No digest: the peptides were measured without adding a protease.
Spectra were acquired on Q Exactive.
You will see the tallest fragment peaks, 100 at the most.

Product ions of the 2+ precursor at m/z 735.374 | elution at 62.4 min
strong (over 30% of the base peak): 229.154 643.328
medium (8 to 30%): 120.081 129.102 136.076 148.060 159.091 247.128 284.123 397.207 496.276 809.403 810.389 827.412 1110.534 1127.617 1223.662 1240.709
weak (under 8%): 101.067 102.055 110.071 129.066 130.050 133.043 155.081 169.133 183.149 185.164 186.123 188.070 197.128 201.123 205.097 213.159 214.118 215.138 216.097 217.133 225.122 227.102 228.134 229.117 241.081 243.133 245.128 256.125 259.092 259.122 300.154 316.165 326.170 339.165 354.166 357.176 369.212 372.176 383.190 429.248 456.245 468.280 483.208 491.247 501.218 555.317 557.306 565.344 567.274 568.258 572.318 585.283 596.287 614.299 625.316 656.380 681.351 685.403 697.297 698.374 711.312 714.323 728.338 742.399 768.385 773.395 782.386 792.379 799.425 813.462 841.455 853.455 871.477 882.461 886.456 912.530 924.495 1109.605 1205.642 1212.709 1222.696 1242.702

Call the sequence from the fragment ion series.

The uncharged mass of the precursor at m/z 735.374 (2+) is 1468.733 Da.

y series, C-terminal end first, starting from the mass of water plus a proton (19.018):
y1 148.060: +129.042 = E
y2 247.128: +99.068 = V
y(n) 643.328: +396.200 = an unassigned stretch
y(n) 742.399: +99.071 = V
Delta (MH+ - last y): 727.34 = an unassigned stretch

The b series is read from the N-terminus and starts from a proton (1.007):
b2 243.133: +242.126 = possibly E + L/I, or K + N (order not shown)
b3 372.176: +129.043 = E
b4 501.218: +129.042 = E
b5 614.299: +113.081 = L/I
b6 728.338: +114.039 = N
b7 827.412: +99.074 = V
b(n) 1110.534: +283.122 = possibly P + W (order not shown)
The gap from the last b ion to the whole peptide (MH+, less water) is 341.20, which corresponds to an unassigned stretch

From b 1110.534, y 247.128 and the neutral mass: 113.09 = L/I

Reading, N- to C-terminus: [242.126]EELNV[283.122]LVE (unresolved stretches are given as masses). Any L could be I.

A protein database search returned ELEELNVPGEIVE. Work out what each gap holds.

EL accounts for the 242.126 gap (calc. 242.127).
PGE accounts for the 283.122 gap (calc. 283.117).
Calculated mass 1468.730 Da; observed 1468.733 Da.

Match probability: 0.99
Fragment ions: 643.328 (y(6)), 827.412 (b(7)), 284.123 (int(PGE)), 397.207 (int(PGEI)), 247.128 (y(2)), 496.276 (int(PGEIV)), 148.060 (y(1)), 809.403 (b(7)-H2O), 810.389 (b(7)-NH3), 1110.534 (b(10)), 372.176 (b(3)), 243.133 (b(2)), 215.138 (a(2)), 728.338 (b(6)), 102.055 (a(1)), 483.208 (b(4)-H2O), 354.166 (b(3)-H2O), 501.218 (b(4)), 456.245 (int(ELNV)), 742.399 (y(7)), 614.299 (b(5)), 225.122 (b(2)-H2O), 130.050 (y(1)-H2O), 596.287 (b(5)-H2O), 625.316 (y(6)-H2O), 229.117 (y(2)-H2O), 711.312 (b(6)-NH3), 357.176 (int(ELN)), 300.154 (int(GEI)), 383.190 (int(VPGE)), 339.165 (int(ELN-H2O))